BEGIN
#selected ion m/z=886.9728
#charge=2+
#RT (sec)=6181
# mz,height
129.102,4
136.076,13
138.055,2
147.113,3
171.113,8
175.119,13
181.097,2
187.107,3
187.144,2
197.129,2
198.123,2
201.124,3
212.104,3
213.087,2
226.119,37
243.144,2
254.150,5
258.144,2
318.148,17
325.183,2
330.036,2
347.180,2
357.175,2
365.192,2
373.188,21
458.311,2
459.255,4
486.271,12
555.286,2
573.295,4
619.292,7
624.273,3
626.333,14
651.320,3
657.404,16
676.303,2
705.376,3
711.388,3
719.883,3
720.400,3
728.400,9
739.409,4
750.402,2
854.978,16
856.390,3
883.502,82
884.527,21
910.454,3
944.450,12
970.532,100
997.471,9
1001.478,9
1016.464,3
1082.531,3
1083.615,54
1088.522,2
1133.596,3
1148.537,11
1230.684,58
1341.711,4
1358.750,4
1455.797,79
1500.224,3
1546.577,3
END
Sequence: LGM(+15.99)PQFLSPEAQGLLR
Estimated probability: 99%
Other candidates: none
Theoretical neutral mass: 1771.9291 Da | Intensity explained: 76% | Cleavages seen: 10 of 15 | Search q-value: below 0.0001 | Taxon: Mytilus edulis | Observed mass: 1771.931 Da | Residues the ladder does not order: L1-G2, P9-E10, A11-Q12, G13-L15
Fragment ions: b2 at 171.113; y1 at 175.119; PQ-CO internal at 198.123; LS internal at 201.124; PQ internal at 226.119; b3-CH4SO at 254.150; b3 at 318.148; PQF internal at 373.188; y4 at 458.311; PQFL internal at 486.271; b6-CH4SO at 626.333; y6 at 657.404; y13-NH3 2+ at 719.883; y13 2+ at 728.400; parent-CH4SO 2+ at 854.978; y8 at 883.502; y9 at 970.532; y10 at 1083.615; y11 at 1230.684; y12-NH3 at 1341.711; y12 at 1358.750; y13 at 1455.797

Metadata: Derived from Mytilus edulis. Sample conditions: material: digestive gland mitochondria; extract: phosphoprotein enrichment; treatment: hypoxia-reoxygenation (10 min anoxia, 15 min reoxygenation). Protein cleavage by trypsin. The instrument was Q Exactive.